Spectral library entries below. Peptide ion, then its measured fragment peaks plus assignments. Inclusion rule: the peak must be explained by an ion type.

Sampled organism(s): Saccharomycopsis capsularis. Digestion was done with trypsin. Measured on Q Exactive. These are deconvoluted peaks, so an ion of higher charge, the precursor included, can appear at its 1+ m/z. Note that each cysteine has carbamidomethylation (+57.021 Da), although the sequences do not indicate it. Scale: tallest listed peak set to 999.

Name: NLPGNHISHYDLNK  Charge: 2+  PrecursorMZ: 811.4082
110.071 224 immonium H
129.102 514 y1-H2O
130.086 178 y1-NH3
136.075 84 immonium Y
147.112 256 y1
155.081 82 int. PG
173.128 95 int. IS-CO
183.112 202 int. IS-H2O
200.138 999 a2
201.124 52 int. IS
225.098 77 int. SH
228.134 207 b2
229.117 47 int. DL
244.128 72 y2-NH3
261.155 299 y2
269.124 66 int. PGN
279.096 49 int. YD
374.238 173 y3
406.183 185 int. PGNH
489.265 126 y4
503.185 64 int. SHYD
519.263 115 int. PGNHI
616.279 162 b6-NH3
652.323 116 y5
689.333 139 y12-NH3²⁺
729.362 80 b7-NH3
1248.573 261 b11
1394.675 915 y12
Match confidence: 99%